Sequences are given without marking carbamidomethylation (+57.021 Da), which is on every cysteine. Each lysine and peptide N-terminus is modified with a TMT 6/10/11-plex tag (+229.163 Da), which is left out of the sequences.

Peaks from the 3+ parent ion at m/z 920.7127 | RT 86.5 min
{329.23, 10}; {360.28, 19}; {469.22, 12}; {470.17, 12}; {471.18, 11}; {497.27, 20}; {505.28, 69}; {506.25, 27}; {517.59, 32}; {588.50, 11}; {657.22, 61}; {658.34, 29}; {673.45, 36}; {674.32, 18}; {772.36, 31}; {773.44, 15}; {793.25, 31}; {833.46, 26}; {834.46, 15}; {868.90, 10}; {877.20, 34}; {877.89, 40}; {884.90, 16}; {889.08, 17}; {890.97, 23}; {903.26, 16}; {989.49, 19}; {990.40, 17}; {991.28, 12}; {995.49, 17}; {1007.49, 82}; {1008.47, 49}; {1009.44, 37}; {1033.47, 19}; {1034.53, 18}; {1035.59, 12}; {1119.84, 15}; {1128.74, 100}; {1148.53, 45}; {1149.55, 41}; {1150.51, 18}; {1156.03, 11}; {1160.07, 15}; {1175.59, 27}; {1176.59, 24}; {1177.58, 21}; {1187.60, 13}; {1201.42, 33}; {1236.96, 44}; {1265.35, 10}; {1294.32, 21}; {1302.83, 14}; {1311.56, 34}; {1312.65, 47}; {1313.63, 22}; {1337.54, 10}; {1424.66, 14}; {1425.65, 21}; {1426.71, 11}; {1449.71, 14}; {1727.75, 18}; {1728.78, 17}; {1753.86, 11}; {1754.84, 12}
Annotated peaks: 360.28 [y4]; 497.27 [y5]; 329.23 [y6++]; 772.36 [y7]; 1034.53 [y9]; 1149.55 [y10]; 1312.65 [y11]; 1425.65 [y12]; 793.25 [y13++]; 1753.86 [y15]; 877.20 [y15++]; 1128.74 [y20++]; 505.28 [b2]; 673.45 [b4]; 833.46 [b5]; 1007.49 [b7]; 1175.59 [b9]; 588.50 [b9++]; 1201.42 [b18++]; 1236.96 [b19++]; 1265.35 [b20++]; 989.49 [b7-H2O]; 657.22 [y6 or y11++]; 506.25 [b2 isotope]; 674.32 [b4 isotope]; 773.44 [y7 isotope]; 834.46 [b5 isotope]; 1008.47 [b7 isotope]; 1035.59 [y9 isotope]; 1150.51 [y10 isotope]; 1176.59 [b9 isotope]; 1313.63 [y11 isotope]; 1426.71 [y12 isotope]; 1754.84 [y15 isotope]
Possible identities:
  CDPACSSPACLYDN(+0.98)FDCHAGGR	25%

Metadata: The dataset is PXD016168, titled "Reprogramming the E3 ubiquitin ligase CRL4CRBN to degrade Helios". The sample was sourced from Homo sapiens. The sample: run type: fraction series; strain: Jurkat; material: cells; health: T-cell acute lymphoblastic leukemia cell line; time: 4 hours; tmt channels: vehicle (DMSO) x3, ALV1 1 µM, ALV2 1 µM; fraction: 13. Proteins were cut into peptides with trypsin. MS2 spectra: CID, acquired on Orbitrap Fusion Lumos. Low-resolution MS/MS; allow 0.5 m/z on fragment masses.